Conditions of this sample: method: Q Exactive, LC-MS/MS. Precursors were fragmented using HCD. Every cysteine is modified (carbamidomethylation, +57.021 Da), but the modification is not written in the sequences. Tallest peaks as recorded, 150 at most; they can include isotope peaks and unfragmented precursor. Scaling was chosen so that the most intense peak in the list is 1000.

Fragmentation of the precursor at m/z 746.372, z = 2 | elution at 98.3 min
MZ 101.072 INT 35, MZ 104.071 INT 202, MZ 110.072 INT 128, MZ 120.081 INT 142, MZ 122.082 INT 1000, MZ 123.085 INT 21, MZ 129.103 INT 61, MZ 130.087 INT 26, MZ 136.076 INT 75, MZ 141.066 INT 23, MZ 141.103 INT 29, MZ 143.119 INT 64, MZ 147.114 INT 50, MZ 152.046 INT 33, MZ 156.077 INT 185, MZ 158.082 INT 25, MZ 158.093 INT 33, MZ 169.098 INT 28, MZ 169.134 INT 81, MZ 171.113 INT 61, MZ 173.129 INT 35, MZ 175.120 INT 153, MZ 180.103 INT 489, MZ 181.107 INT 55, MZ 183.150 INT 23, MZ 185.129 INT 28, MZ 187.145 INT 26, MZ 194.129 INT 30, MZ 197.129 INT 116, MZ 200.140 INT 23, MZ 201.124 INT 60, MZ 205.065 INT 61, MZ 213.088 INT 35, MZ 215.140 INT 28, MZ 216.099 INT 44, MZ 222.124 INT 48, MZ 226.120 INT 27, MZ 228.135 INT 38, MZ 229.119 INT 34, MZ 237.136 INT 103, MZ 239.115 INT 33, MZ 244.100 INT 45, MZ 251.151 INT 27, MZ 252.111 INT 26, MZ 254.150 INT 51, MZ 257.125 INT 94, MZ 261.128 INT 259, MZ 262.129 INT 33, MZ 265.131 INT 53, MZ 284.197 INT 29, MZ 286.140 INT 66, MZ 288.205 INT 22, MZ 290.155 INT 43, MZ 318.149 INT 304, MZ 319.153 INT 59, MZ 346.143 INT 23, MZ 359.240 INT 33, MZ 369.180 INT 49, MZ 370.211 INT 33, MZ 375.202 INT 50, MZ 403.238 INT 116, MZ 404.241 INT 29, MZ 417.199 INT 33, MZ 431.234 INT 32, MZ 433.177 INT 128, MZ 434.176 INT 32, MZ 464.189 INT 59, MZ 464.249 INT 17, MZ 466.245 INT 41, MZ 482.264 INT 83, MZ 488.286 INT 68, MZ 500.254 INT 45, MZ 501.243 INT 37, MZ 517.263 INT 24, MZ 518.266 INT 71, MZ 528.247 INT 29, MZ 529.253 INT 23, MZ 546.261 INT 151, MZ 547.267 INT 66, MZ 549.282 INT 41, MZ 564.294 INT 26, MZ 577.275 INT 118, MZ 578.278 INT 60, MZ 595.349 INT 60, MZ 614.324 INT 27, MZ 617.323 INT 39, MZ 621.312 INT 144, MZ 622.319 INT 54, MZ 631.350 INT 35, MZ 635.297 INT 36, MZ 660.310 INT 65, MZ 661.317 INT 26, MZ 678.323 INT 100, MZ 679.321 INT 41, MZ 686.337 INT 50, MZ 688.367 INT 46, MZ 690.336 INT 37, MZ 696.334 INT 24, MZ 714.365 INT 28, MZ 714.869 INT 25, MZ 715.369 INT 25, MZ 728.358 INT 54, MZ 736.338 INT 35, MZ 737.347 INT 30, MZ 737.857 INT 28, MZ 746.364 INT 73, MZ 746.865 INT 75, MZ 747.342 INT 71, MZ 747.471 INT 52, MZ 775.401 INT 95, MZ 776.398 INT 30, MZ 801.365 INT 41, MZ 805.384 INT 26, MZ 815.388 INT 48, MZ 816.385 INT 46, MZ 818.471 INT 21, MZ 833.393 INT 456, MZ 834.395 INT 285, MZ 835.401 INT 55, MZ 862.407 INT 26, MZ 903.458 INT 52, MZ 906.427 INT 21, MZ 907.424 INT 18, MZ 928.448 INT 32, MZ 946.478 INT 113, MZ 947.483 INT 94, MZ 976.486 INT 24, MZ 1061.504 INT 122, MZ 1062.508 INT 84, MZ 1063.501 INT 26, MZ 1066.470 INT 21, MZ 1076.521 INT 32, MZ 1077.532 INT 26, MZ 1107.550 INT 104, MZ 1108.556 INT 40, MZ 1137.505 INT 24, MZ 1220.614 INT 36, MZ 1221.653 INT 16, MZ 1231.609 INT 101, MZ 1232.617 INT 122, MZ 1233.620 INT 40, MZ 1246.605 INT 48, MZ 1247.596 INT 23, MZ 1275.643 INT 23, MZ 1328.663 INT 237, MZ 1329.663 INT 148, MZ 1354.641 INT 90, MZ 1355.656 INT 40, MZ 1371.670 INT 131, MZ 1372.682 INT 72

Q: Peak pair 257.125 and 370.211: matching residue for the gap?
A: Between the peaks lies a gap of 113.086, matching leucine or isoleucine (L/I), for which the residue mass is 113.084.

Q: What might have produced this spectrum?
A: IM[Oxidation]GLDLPDGGHLTH (confident, 99%)

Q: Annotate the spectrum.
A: imm H at 110.072, y1 at 156.077, b2-CH4SO at 197.129, y2-H2O at 239.115, internal-GGH at 252.111, b3-CH4SO at 254.150, y2 at 257.125, b2 at 261.128, b2+i at 262.129, internal-GLD at 286.140, a3 at 290.155, b3 at 318.149, b3+i at 319.153, y3 at 370.211, a4 at 403.238, a4+i at 404.241, y8(2+) at 417.199, b4 at 431.234, internal-M[Oxidation]GLD at 433.177, internal-M[Oxidation]GLD+i at 434.176, internal-PDGGH at 464.189, b5-CH4SO at 482.264, a5 at 518.266, b5-H2O at 528.247, b5 at 546.261, b5+i at 547.267, y5 at 564.294, internal-PDGGHL at 577.275, internal-PDGGHL+i at 578.278, b6-CH4SO at 595.349, y6 at 621.312, y6+i at 622.319, y7 at 736.338, y7+i at 737.347, precursor(2+) at 746.364, precursor(2+)+i at 746.865, y8-H2O at 815.388, y8-H2O+i at 816.385, y8 at 833.393, y8+i at 834.395, y8+2i at 835.401, b9 at 928.448, y9 at 946.478, y9+i at 947.483, y10 at 1061.504, y10+i at 1062.508, y12 at 1231.609, y12+i at 1232.617, y12+2i at 1233.620

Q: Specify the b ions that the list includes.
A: b2, b3, b4, b5 and b9.